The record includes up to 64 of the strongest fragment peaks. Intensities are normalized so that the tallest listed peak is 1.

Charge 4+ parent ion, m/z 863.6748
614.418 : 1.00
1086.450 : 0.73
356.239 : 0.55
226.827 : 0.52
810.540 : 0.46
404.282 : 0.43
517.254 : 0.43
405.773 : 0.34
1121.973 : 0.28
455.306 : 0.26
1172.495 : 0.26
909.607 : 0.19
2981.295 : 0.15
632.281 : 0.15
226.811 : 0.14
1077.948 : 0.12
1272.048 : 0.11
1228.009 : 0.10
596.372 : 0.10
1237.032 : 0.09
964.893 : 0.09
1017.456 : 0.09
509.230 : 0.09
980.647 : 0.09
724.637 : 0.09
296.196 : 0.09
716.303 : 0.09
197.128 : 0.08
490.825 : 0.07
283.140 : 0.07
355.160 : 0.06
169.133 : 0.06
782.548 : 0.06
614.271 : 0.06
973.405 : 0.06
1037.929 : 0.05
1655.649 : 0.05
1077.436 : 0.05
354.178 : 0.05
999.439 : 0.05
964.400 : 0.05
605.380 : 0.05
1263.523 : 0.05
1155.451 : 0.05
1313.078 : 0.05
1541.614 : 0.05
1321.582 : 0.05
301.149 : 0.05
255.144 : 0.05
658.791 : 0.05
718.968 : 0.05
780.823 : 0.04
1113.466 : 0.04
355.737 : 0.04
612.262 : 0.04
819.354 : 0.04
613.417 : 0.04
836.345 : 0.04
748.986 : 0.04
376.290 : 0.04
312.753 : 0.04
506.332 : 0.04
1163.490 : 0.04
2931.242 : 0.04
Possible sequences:
1) [TMTpro]-VPLPVVAQTAPEQQEENNADNRDN[Deamidated]GGMPR [high, 99%]
Modified residues: a TMTpro tag on the N-terminus and deamidation on N24
Formula: C137[13C]7H232N42[15N]2O52S
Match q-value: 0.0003
Measured neutral mass: 3450.670 Da
Residues whose order the peaks leave open: P2-L3, P4-V5, Q13-E15, N17-D20, N21-D23, G25-R29
Fragment ions: 614.42 b3, 1086.45 y19²⁺, 810.54 b5, 404.28 b1, 517.25 y5, 1121.97 y20²⁺, 1172.50 y21²⁺, 909.61 b6, 632.28 y6, 1077.95 y19-NH3²⁺, 1272.05 y23²⁺, 1228.01 y22-NH3²⁺, 964.89 y17-NH3²⁺, 1017.46 y9, 509.23 y9²⁺, 980.65 b7, 724.64 y19³⁺, 296.20 int PVV, 716.30 y13²⁺, 197.13 int PV, 283.14 int AQT-H2O, 355.16 int PEQ, 169.13 int PV-CO, 782.55 a5, 973.41 y17²⁺, 1037.93 y18²⁺, 999.44 y9-H2O, 964.40 y17-H2O²⁺, 1263.52 y23-NH3²⁺, 1321.58 y24²⁺, 301.15 int AQT, 255.14 y2-NH3, 780.82 y14²⁺, 1113.47 y20-NH3²⁺, 612.26 int PEQQE, 836.35 y15-H2O²⁺, 376.29 a1, 506.33 int PLPVV, 1163.49 y21-H2O²⁺

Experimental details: For digestion, trypsin was used. Acquired on Orbitrap Fusion Lumos.